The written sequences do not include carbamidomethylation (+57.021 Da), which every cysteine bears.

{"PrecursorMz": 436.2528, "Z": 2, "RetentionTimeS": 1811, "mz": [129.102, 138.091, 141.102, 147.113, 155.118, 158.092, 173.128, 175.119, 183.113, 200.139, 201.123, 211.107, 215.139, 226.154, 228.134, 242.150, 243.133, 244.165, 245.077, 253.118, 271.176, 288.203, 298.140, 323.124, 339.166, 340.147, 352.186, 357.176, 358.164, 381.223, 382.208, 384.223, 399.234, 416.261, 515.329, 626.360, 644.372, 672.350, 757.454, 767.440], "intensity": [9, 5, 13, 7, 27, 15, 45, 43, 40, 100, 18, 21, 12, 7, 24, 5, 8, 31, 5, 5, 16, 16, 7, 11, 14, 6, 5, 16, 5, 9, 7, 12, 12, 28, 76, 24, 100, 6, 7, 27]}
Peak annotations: 175.12 -> y1+, 288.20 -> y2+, 416.26 -> y3+, 515.33 -> y4+, 644.37 -> y5+, 757.45 -> y6+, 228.13 -> b2+, 357.18 -> b3+, 158.09 -> y1-NH3+, 271.18 -> y2-NH3+, 399.23 -> y3-NH3+, 626.36 -> y5-H2O+, 211.11 -> b2-NH3+, 339.17 -> b3-H2O+, 340.15 -> b3-NH3+, 200.14 -> a2+, 215.14 -> int LE-CO, 242.15 -> int QL, 243.13 -> int LE
Candidate peptides:
* NLEVQLR (99%)
Formula: C37H66N12O12
Calculated monoisotopic mass: 870.4923 Da
Share of listed intensity explained: 64%
Cleavages seen: 6 of 6
Order taken from the database: none

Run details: The sample: run type: standard. Fragmentation was done with HCD. These are synthetic peptides, not a digest.